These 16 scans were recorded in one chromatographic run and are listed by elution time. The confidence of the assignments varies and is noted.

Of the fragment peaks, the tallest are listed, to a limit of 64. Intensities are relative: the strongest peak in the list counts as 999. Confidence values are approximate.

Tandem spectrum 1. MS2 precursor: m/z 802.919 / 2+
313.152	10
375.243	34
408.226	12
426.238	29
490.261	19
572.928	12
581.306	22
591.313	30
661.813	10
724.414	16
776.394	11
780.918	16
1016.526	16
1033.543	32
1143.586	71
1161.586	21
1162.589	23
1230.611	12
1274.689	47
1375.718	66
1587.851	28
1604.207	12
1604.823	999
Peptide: SAATLQQEK[Carbamidomethyl]TDTVR
Certainty: 50%
Other candidates: SAATLQQE[Carbamidomethyl]KTDTVR 20%
Too few site-determining ions to place the modification firmly.
Peak labels, taking the likeliest candidate: b4-18 (313.152) | y3 (375.243) | b5-18 (426.238) | y4 (490.261) | y9^2 (581.306) | y5 (591.313) | y8-17 (1016.526) | y8 (1033.543) | y9-18 (1143.586) | y9 (1161.586) | y9 M+1 (1162.589) | b11 (1230.611) | y10 (1274.689) | y11 (1375.718)

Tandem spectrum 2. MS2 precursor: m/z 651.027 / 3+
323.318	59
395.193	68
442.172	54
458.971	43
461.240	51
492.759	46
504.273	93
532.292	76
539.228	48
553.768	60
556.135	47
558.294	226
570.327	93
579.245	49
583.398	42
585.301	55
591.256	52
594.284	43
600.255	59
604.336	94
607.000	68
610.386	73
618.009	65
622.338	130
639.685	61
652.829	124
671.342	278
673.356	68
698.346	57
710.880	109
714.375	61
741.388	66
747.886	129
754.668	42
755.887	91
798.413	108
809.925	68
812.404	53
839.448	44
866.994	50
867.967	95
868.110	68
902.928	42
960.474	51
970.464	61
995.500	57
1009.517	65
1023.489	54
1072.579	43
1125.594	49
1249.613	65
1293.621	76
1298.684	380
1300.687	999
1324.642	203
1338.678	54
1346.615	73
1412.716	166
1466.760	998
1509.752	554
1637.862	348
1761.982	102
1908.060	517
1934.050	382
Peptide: no peptide assigned

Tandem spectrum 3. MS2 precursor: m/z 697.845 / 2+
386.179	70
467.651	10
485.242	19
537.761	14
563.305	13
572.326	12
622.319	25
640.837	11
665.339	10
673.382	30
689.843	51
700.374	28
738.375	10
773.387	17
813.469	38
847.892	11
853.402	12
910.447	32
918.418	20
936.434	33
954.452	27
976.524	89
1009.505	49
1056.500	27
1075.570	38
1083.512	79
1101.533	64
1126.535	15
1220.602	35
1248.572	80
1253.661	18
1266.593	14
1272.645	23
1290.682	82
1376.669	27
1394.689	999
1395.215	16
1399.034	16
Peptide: NRN[Deamidated]VHSGSTFFK
Certainty: 85%
Other candidates: N[Deamidated]RNVHSGSTFFK 10%
Too few site-determining ions to place the modification firmly.
Peak labels, taking the likeliest candidate: b3 (386.179) | b4 (485.242) | y7 (773.387) | b8 (853.402) | y8 (910.447) | b9-18 (936.434) | b9 (954.452) | y9 (1009.505) | b10-18 (1083.512) | b11 (1248.572) | prec (1394.689)

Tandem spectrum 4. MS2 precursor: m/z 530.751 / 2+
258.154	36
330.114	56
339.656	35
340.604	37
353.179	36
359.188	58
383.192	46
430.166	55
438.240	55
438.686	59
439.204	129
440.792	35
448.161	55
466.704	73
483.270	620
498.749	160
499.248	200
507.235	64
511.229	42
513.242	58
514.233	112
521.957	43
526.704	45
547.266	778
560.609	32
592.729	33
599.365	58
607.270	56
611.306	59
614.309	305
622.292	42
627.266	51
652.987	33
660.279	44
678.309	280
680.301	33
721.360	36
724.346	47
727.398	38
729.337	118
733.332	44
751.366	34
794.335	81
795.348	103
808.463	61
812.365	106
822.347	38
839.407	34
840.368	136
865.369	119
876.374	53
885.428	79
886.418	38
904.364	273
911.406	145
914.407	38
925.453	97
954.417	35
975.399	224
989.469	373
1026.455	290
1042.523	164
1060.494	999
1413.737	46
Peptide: ALT[Dehydrated]DMPQM[Oxidation]R
Certainty: 50%
Other candidates: ALTD[Dehydrated]MPQM[Oxidation]R 35%
Too few site-determining ions to place the modification firmly.
Peak labels, taking the likeliest candidate: y2-64 (258.154) | int. T[Dehydrated]DM (330.114) | y5^2 (339.656) | b4 (383.192) | y7^2 (438.686) | y4-64 (483.270) | prec-64^2 (498.749) | prec-64^2 M+1 (499.248) | b5 (514.233) | y4 (547.266) | y5-64 (614.309) | y5 (678.309) | y6-64 (729.337) | y7 (876.374) | y8-64 (925.453) | y8 (989.469) | prec (1060.494)

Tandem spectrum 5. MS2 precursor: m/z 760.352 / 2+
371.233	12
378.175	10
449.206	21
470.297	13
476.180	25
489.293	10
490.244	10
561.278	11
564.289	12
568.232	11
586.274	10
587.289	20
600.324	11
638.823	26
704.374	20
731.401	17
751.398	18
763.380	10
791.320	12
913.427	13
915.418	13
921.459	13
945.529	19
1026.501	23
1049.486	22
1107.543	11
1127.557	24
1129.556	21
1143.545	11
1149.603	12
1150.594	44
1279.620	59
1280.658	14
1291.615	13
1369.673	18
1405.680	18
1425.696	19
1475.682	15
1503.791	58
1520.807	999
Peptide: [Carbamidomethyl]-GDYTLNNVHAC[Carbamidomethyl]AK
Certainty: 30%
Other candidates: GD[Carbamidomethyl]YTLNNVHAC[Carbamidomethyl]AK 10%
Too few site-determining ions to place the modification firmly.
Peak labels, taking the likeliest candidate: y3 (378.175) | b4-18 (476.180) | y10^2 (564.289) | y5 (586.274) | y8 (913.427) | y9 (1026.501) | y10 (1127.557) | y12 (1405.680)

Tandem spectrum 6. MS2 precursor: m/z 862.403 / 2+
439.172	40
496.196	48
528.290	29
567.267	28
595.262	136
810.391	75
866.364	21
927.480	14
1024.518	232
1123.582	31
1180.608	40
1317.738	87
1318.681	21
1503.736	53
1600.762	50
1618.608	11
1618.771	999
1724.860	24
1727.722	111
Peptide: DWHGVPGQVD[Carbamidomethyl]AAMAGR
Certainty: 20%
Other candidates: DWHGVPGQVDAAM[Carbamidomethyl]AGR 15%
Too few site-determining ions to place the modification firmly.
Peak labels, taking the likeliest candidate: b3 (439.172) | b4 (496.196) | a5 (567.267) | b5 (595.262)

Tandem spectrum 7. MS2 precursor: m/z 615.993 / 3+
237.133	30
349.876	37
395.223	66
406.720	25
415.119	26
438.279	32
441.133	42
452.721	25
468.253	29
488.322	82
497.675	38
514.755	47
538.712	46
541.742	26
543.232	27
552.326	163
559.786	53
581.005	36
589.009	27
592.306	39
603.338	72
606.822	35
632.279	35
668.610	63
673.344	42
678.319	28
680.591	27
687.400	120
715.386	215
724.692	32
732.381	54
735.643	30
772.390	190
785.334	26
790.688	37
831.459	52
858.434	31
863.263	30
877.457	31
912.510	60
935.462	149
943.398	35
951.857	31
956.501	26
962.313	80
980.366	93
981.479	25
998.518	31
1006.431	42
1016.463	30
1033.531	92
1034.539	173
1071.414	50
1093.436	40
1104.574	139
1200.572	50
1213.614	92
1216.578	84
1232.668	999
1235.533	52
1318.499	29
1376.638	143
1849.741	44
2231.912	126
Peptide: RPALNYPVYGETT[Dehydrated]QVR
Certainty: 30%
Other candidates: none
Peak labels: b2-17 (237.133) | b7^2 (406.720) | b4 (438.279) | y4-17 (468.253) | b5 (552.326) | b6 (715.386) | y7 (772.390) | y8 (935.462) | y9 (1034.539)

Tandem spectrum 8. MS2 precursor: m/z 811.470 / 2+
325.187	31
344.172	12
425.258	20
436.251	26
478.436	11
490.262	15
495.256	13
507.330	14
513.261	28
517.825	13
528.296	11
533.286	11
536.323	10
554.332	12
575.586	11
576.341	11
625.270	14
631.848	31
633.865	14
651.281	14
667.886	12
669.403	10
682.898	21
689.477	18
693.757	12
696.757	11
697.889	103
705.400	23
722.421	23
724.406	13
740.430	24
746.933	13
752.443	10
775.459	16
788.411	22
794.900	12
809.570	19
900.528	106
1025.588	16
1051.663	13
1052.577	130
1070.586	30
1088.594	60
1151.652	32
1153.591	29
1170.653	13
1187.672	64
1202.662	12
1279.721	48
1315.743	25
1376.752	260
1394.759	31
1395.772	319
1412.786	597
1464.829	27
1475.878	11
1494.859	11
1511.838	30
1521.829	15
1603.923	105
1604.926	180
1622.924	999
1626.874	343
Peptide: unassigned

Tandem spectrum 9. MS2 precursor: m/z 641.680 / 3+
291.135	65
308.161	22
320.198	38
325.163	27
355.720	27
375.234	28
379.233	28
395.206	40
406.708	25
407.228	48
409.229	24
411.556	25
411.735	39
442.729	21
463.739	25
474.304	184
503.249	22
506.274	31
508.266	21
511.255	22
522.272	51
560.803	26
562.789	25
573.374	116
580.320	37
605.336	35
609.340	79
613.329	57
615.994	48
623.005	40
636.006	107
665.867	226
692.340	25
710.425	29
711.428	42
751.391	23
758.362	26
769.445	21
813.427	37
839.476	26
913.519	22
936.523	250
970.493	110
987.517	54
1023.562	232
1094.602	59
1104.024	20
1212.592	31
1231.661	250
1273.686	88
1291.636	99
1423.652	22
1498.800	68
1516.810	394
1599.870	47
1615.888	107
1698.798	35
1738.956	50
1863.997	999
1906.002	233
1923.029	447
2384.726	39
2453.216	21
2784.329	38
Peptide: N[Ammonia-loss]PLVWVHASPEHVVVTR
Certainty: 90%
Other candidates: none
Peak labels: b3-17 (291.135) | b3 (308.161) | y6^2 (355.720) | y3 (375.234) | a4 (379.233) | int. VHAS (395.206) | b7-17^2 (406.708) | b4 (407.228) | y7-17^2 (411.735) | y4 (474.304) | y5 (573.374) | y16^3 (609.340) | prec-17^3 (636.006) | y12^2 (665.867) | y6 (710.425) | y7 (839.476) | y16^2 (913.519) | y8 (936.523) | b9-17 (970.493) | b9 (987.517) | y9 (1023.562) | y10 (1094.602) | y11 (1231.661) | y13-18 (1498.800) | y13 (1516.810) | y14 (1615.888) | prec (1923.029)

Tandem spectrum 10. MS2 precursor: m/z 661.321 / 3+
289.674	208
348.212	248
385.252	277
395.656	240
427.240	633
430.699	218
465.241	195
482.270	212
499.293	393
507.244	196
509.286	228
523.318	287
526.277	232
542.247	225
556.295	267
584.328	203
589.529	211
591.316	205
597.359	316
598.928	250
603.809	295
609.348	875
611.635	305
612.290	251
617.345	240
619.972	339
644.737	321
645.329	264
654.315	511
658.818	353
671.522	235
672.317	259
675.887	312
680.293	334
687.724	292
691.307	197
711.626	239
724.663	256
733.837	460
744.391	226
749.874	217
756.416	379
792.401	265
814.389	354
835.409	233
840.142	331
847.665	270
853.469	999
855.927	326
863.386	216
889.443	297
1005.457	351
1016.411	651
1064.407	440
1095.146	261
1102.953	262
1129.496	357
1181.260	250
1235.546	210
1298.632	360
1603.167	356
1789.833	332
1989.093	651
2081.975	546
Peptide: EPQDT[Dehydrated]YHYLPFSLPHR
Certainty: 15%
Other candidates: EPQD[Dehydrated]TYHYLPFSLPHR 10%; E[Dehydrated]PQDTYHYLPFSLPHR 10%
Too few site-determining ions to place the modification firmly.
Peak labels, taking the likeliest candidate: y7^2 (427.240) | y5 (609.348) | y6 (756.416) | y7 (853.469) | b8 (1016.411) | b9 (1129.496) | b15-18 (1789.833)

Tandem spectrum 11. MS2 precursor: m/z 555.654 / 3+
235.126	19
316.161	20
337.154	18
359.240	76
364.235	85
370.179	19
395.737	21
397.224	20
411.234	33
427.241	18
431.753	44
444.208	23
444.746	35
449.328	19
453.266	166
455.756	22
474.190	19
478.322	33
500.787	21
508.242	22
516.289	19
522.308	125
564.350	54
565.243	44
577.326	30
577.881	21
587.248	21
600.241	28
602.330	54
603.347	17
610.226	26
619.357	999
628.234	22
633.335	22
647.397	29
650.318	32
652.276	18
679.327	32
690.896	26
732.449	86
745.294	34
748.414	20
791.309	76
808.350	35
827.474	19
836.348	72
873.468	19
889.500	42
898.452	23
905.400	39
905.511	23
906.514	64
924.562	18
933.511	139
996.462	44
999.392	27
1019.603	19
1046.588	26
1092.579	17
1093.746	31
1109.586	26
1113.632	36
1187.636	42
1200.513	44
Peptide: IHLISTQS[Dehydrated]AIPYALR
Certainty: 55%
Other candidates: IHLIST[Dehydrated]QSAIPYALR 30%
Too few site-determining ions to place the modification firmly.
Peak labels, taking the likeliest candidate: y3 (359.240) | b3 (364.235) | y9^2 (500.787) | y4 (522.308) | b5 (564.350) | y5-17 (602.330) | y5 (619.357) | b6-18 (647.397) | y6 (732.449) | b9 (933.511) | b10 (1046.588)

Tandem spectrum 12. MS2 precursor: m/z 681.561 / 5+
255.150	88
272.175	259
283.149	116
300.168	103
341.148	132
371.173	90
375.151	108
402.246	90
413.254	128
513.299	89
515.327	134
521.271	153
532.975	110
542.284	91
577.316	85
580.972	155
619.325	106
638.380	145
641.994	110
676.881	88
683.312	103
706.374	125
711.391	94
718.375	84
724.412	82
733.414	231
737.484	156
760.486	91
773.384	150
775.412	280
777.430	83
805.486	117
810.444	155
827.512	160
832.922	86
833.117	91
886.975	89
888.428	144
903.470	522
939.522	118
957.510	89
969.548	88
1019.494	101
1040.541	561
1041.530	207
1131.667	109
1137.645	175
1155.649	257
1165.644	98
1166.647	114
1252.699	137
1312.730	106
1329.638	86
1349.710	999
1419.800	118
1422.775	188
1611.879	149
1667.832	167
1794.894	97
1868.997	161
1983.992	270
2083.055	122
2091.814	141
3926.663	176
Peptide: WLILEK[Carbamidomethyl]QKPDGVFQEDAPVIHQEMIGGLR
Certainty: 25%
Other candidates: WLILEKQK[Carbamidomethyl]PDGVFQEDAPVIHQEMIGGLR 25%; WLILEKQKPD[Carbamidomethyl]GVFQEDAPVIHQEMIGGLR 10%; WLILE[Carbamidomethyl]KQKPDGVFQEDAPVIHQEMIGGLR 10%
Too few site-determining ions to place the modification firmly.
Peak labels, taking the likeliest candidate: a2 (272.175) | b2 (300.168) | y4 (402.246) | b3 (413.254) | y5 (515.327) | y10^2 (577.316) | b12-17^2 (724.412) | y7 (775.412) | y15^2 (832.922) | y16-17^2 (888.428) | y8 (903.470) | y9 (1040.541) | y11 (1252.699) | y12 (1349.710) | b13 (1611.879) | b15 (1868.997) | b16 (1983.992)

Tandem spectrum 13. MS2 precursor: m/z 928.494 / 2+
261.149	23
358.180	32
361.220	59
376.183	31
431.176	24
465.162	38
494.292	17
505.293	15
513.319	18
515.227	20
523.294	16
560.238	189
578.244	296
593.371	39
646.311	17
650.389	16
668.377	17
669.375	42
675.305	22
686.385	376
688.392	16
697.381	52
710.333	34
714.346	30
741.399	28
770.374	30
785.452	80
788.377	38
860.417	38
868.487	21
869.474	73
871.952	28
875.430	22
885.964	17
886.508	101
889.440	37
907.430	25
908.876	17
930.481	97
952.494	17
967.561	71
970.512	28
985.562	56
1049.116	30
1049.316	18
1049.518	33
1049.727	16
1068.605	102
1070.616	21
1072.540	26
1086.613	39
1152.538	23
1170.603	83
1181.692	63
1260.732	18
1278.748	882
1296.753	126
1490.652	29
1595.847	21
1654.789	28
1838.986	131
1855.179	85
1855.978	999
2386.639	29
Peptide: LFDSDPIT[Dehydrated]VTVPVEVSR
Certainty: 85%
Other candidates: none
Peak labels: b3-18 (358.180) | y3 (361.220) | b3 (376.183) | int. FDSD (465.162) | b5-18 (560.238) | b5 (578.244) | y6-18 (668.377) | b6 (675.305) | y6 (686.385) | y13-18^2 (688.392) | y13^2 (697.381) | b7-18 (770.374) | y7 (785.452) | b7 (788.377) | y8-18 (868.487) | y8-17 (869.474) | y16^2 (871.952) | y8 (886.508) | b9-18 (952.494) | y9-18 (967.561) | y9 (985.562) | y10 (1068.605) | b11 (1170.603) | y11 (1181.692) | y12-18 (1260.732) | y12 (1278.748) | y15 (1595.847) | prec (1855.978)

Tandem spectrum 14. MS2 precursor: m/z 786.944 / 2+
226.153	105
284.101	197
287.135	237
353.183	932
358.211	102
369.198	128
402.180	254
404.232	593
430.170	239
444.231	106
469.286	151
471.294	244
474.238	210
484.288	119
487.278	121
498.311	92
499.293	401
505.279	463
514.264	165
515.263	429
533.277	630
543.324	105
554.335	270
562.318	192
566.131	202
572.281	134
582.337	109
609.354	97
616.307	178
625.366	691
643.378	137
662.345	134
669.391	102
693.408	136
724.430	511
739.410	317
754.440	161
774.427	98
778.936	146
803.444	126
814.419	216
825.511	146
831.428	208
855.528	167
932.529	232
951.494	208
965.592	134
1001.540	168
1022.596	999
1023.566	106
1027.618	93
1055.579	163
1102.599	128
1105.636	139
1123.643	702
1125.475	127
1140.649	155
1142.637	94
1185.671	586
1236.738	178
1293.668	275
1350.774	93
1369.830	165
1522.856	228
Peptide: none found

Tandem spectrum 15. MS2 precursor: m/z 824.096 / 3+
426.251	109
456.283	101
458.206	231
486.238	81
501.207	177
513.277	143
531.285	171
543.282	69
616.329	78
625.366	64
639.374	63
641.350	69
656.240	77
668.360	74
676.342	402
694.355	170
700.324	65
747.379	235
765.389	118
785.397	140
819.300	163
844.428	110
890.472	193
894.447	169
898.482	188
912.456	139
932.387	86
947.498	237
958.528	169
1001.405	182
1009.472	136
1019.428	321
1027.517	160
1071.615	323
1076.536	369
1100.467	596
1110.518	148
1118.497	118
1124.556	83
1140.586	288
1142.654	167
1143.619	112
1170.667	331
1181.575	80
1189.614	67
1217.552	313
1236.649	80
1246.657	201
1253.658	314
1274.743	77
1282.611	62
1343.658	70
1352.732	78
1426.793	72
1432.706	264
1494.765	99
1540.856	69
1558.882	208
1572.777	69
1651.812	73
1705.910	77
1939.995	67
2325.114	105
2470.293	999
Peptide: VKVEPLYELVTATDFAYSST[Dehydrated]VR
Certainty: 15%
Other candidates: VKVEPLYELVTATDFAYSS[Dehydrated]TVR 15%; VKVEPLYELVTATDFAYS[Dehydrated]STVR 10%
Too few site-determining ions to place the modification firmly.
Peak labels, taking the likeliest candidate: y4-18 (426.251) | b4 (456.283) | y5-18 (513.277) | y5 (531.285) | y6-18 (676.342) | y6 (694.355) | y7-18 (747.379) | y7 (765.389) | y8-18 (894.447) | y8 (912.456) | b8 (958.528) | y9-18 (1009.472) | b9 (1071.615) | y10-18 (1110.518) | b10 (1170.667) | y11-18 (1181.575) | y12-18 (1282.611) | b13-17 (1426.793) | y14-18 (1494.765) | b14-18 (1540.856) | b15 (1705.910) | b17 (1939.995) | prec (2470.293)

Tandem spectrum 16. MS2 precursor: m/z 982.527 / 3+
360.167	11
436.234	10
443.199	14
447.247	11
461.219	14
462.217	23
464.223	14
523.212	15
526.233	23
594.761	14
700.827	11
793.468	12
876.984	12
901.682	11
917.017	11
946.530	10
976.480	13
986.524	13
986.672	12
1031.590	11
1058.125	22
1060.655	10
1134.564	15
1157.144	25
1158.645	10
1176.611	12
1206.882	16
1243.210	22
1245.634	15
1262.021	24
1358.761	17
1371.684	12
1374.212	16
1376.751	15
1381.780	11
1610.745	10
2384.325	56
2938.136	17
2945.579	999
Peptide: MVETTAYALLTSLNLKDINYVNPVIK with a sodium ion in place of a proton (+21.982 Da); the site is not settled
Certainty: 40%
Other candidates: none
Peak labels: b4-18 (443.199) | y8 (946.530) | y18-17^2 (1031.590) | y20^2 (1157.144) | b11-18 (1176.611) | y22^2 (1243.210) | b22^2 (1245.634) | y21 (2384.325) | prec (2945.579)

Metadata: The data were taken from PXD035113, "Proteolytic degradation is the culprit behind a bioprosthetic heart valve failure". The sample originates from Homo sapiens. Digestion: trypsin. The mass spectrometer was maXis.